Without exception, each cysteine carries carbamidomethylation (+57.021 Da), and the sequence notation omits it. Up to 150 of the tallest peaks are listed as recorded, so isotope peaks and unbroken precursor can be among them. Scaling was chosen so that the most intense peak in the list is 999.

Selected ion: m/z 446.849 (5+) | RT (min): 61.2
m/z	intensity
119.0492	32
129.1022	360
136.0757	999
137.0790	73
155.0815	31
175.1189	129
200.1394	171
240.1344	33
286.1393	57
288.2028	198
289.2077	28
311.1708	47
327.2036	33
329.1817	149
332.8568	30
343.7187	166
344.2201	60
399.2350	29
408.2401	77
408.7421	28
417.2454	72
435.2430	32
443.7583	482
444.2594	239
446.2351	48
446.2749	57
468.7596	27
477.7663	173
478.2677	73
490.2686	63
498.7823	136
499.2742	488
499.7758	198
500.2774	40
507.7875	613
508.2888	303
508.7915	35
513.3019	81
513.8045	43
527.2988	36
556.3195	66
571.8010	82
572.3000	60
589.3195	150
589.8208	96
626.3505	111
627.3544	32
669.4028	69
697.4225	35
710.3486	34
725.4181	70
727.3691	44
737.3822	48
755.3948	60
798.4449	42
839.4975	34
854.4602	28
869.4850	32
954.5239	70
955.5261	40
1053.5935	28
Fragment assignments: 175.1189 -> y1, 288.2028 -> y2, 417.2454 -> y3, 343.7187 -> y5++, 408.2401 -> y6++, 443.7583 -> y7++, 507.7875 -> y8++, 589.3195 -> y9++, 200.1394 -> b2, 329.1817 -> b3, 839.4975 -> b8, 954.5239 -> b9, 477.7663 -> b9++, 1053.5935 -> b10, 527.2988 -> b10++, 399.2350 -> y3-H2O, 556.3195 -> y4-NH3, 669.4028 -> y5-NH3, 798.4449 -> y6-NH3, 869.4850 -> y7-NH3, 435.2430 -> y7-NH3++, 498.7823 -> y8-H2O++, 499.2742 -> y8-NH3++, 311.1708 -> b3-H2O, 468.7596 -> b9-H2O++, 286.1393 -> internal-ADV, 327.2036 -> internal-PTK, 626.3505 -> internal-PTKLAD, 136.0757 -> immonium Y, 137.0790 -> immonium Y iso1, 289.2077 -> y2 iso1, 344.2201 -> y5++ iso1, 408.7421 -> y6++ iso1, 444.2594 -> y7++ iso1, 478.2677 -> b9++ iso1, 499.7758 -> y8-NH3++ iso1, 500.2774 -> y8-NH3++ iso2, 508.2888 -> y8++ iso1, 508.7915 -> y8++ iso2, 589.8208 -> y9++ iso1, 627.3544 -> internal-PTKLAD iso1, 955.5261 -> b9 iso1
Best candidate: AKEPTKLADVYQAELRELR (very strong)
Formula: C98H164N28O31 | Bonds covered: 12 of 18 | Protein's organism: Homo sapiens | Measured neutral mass: 2229.209 Da

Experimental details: Organism(s): Homo sapiens. Recorded for this sample: clinical group: histologically normal; time: adult; material: frontal cortex; extract: basic reversed-phase peptide fractionation; method: basic reversed-phase fractionation, LTQ Orbitrap Elite; fraction: 20. Proteins were proteolysed with trypsin. The peptide ions were fragmented by HCD.